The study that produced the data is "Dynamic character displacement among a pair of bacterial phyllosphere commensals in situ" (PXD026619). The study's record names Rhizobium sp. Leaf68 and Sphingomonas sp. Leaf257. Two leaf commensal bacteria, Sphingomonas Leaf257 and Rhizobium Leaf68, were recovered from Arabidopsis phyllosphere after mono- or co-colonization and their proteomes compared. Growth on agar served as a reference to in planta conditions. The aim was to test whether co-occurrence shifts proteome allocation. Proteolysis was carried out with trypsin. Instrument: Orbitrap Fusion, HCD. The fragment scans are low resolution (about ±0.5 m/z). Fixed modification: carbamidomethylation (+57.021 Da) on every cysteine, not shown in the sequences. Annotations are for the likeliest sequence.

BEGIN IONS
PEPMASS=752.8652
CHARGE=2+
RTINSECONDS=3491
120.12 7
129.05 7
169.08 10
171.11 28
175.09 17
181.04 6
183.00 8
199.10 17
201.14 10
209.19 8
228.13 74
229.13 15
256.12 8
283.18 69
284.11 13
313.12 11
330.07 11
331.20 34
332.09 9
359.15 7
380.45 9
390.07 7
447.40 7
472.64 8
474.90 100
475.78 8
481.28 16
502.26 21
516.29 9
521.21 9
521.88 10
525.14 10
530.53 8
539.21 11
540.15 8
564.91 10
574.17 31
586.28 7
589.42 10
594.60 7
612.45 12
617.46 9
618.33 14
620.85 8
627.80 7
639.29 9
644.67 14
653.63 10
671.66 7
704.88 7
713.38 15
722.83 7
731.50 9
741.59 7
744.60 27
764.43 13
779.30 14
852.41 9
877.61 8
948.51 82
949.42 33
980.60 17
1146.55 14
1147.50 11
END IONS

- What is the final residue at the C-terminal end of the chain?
  Arginine [R].

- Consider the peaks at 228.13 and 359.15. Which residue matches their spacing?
  The match is methionine (M): gap 131.02, residue mass 131.04.

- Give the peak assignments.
  175.09 is y1 +R, 502.26 is y4 +QAQ, 764.43 is y6 +FD, 948.51 is y8 +PS, 474.90 is y8++, 1146.55 is y10 +PT, 574.17 is y10++, 639.29 is y11++ +M, 171.11 is b2 +LG, 228.13 is b3 +G, 359.15 is b4 +M, 564.91 is y10-H2O++, 539.21 is b6-H2O, 331.20 is a4, 713.38 is a8, 120.12 is Imm-F, 949.42 is y8 isotope, 1147.50 is y10 isotope

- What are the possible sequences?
  LGGMPTPSFDQAQR (99%)